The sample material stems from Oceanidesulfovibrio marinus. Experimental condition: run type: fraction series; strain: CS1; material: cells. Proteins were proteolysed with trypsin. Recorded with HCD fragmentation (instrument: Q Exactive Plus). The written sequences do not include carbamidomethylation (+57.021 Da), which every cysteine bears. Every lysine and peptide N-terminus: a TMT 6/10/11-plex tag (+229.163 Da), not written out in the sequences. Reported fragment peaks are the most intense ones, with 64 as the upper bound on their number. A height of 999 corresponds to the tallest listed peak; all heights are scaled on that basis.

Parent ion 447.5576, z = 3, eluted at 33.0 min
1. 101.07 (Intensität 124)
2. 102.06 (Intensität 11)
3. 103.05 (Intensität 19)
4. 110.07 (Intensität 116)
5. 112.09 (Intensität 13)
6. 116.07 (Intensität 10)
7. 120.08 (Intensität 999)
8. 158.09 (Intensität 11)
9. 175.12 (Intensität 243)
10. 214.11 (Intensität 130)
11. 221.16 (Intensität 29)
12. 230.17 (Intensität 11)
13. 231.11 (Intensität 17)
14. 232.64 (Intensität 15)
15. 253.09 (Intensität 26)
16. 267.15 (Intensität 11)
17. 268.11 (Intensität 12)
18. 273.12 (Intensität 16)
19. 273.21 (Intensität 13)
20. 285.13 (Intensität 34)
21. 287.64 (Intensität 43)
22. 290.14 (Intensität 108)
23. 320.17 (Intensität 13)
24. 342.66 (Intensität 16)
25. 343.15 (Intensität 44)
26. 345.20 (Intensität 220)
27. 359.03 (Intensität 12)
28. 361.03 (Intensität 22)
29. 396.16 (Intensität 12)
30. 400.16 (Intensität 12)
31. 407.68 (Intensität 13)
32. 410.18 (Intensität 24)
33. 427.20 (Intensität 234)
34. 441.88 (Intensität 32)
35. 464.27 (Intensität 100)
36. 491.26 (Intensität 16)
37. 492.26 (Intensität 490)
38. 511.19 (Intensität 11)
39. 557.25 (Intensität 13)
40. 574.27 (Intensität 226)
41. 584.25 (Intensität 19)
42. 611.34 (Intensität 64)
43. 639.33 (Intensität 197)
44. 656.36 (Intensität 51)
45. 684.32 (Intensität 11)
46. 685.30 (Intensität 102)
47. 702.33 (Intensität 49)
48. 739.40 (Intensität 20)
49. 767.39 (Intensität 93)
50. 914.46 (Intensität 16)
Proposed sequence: DFFQFHDR, 99%
Modified residues: only the fixed ones
Molecular formula: C60[13C]4H86N15[15N]O16
Monoisotopic mass: 1339.6512 Da
Precursor mass error: -0.2 ppm
Bond coverage: 7 of 7
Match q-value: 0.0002
Protein's organism: Oceanidesulfovibrio marinus
Precursor neutral mass: 1339.651 Da
Order taken from the database: none
Labelled peaks:
101.07 → immonium Q
110.07 → immonium H
112.09 → immonium R-NH3
120.08 → immonium F
158.09 → y1-NH3
175.12 → y1
214.11 → y3++
230.17 → tag ion
253.09 → internal-HD
273.12 → y2-NH3
285.13 → internal-FH
287.64 → y4++
290.14 → y2
342.66 → y5-H2O++
343.15 → y5-NH3++
345.20 → b1
400.16 → internal-FHD
410.18 → y3-NH3
427.20 → y3
441.88 → prec-NH3+++
464.27 → a2
492.26 → b2
557.25 → y4-NH3
574.27 → y4
611.34 → a3
639.33 → b3
684.32 → y5-H2O
685.30 → y5-NH3
702.33 → y5
739.40 → a4
767.39 → b4
914.46 → b5